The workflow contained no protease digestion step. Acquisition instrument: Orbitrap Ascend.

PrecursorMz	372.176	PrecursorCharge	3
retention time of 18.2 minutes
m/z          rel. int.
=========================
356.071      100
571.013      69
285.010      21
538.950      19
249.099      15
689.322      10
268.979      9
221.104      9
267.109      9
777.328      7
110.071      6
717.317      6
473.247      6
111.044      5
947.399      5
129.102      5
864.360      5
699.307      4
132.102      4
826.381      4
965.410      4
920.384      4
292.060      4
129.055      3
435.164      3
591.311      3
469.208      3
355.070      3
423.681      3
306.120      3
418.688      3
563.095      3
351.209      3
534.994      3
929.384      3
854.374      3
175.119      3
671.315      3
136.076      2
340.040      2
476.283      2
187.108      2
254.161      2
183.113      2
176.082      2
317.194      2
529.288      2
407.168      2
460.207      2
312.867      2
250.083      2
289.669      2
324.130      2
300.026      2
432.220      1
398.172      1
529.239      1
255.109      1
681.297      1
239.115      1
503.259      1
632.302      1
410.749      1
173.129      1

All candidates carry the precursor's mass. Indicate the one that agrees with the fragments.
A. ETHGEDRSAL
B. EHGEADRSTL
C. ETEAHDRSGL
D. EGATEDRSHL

Answer B: EHGEADRSTL. The number of matched b and y ions is 1 for A, 6 for B, 1 for C and 2 for D.

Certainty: almost certain
Ion assignments: Imm-H 110.071 | y1 132.102 | a2 239.115 | b2-18 249.099 | b2 267.109 | b3-18 306.120 | b3 324.130 | b7^2+ 398.172 | b4-18 435.164 | y4 476.283 | y5 591.311 | b7-18 777.328 | b8-18 864.360 | b9-18 965.410